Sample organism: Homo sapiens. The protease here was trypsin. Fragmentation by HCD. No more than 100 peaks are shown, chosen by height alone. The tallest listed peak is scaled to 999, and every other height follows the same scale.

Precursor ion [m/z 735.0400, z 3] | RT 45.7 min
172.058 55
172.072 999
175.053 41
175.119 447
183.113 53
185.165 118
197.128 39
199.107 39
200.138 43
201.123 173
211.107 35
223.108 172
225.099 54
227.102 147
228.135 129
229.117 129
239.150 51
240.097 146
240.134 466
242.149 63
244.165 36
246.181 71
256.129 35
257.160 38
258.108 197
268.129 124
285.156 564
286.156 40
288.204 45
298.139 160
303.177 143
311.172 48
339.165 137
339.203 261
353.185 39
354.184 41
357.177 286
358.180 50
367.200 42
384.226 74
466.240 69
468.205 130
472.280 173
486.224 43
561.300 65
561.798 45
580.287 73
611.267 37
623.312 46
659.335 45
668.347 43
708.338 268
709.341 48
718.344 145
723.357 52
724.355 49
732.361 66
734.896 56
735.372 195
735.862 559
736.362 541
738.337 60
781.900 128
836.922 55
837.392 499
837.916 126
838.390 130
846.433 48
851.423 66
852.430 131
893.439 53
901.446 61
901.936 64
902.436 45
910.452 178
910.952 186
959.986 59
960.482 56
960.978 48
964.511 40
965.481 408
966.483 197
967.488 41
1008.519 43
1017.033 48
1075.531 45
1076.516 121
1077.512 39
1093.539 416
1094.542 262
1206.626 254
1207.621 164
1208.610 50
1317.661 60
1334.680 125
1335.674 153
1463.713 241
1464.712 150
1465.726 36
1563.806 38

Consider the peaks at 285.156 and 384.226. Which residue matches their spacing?
A gap of 99.070 fits valine (V), residue mass 99.068.

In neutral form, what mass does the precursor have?
(m/z − 1.00728) × 3 = 2202.098 Da.

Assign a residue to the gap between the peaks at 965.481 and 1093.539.
Gap 128.058: glutamine (Q), residue mass 128.059.

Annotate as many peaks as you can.
175.119: y1 +R | 303.177: y2 +Q | 466.240: y3 +Y | 580.287: y4 +N | 708.338: y5 +Q | 837.392: y6 +E | 965.481: y7 +K | 1093.539: y8 +Q | 1206.626: y9 +I | 1334.680: y10 +Q | 1463.713: y11 +E | 732.361: y11(2+) | 781.900: y12(2+) +V | 910.452: y14(2+) +EQ | 959.986: y15(2+) +V | 172.072: b1 +(+43.01)-Q | 285.156: b2 +L | 384.226: b3 +V | 1075.531: y8-H2O | 1076.516: y8-NH3 | 1317.661: y10-NH3 | 659.335: y10-NH3(2+) | 836.922: y13-H2O(2+) | 901.446: y14-H2O(2+) | 901.936: y14-NH3(2+) | 268.129: b2-NH3 | 367.200: b3-NH3 | 623.312: b5-H2O | 851.423: b7-H2O | 257.160: a2 | 200.138: internal QV-CO | 201.123: internal VE-CO | 211.107: internal VE-H2O | 228.135: internal QV | 229.117: internal VE | 240.097: internal EQ-H2O | 242.149: internal QI | 258.108: internal EQ | 339.165: internal VEQ-H2O | 357.177: internal VEQ | 358.180: internal VEQ 13C | 709.341: y5 13C | 838.390: y6 13C | 902.436: y14-NH3(2+) 13C | 910.952: y14(2+) 13C | 960.482: y15(2+) 13C | 960.978: y15(2+) 13C2 | 966.483: y7 13C | 967.488: y7 13C2 | 1077.512: y8-NH3 13C | 1094.542: y8 13C | 1207.621: y9 13C | 1335.674: y10 13C | 1464.712: y11 13C | 1465.726: y11 13C2

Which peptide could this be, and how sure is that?
(+43.01)-QLVEQVEQIQKEQNYQR
Probability: 99%
Close rivals: -

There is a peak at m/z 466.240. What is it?
m/z 466.240 is due to y3, that is, the last 3 residues (YQR), charge 1+.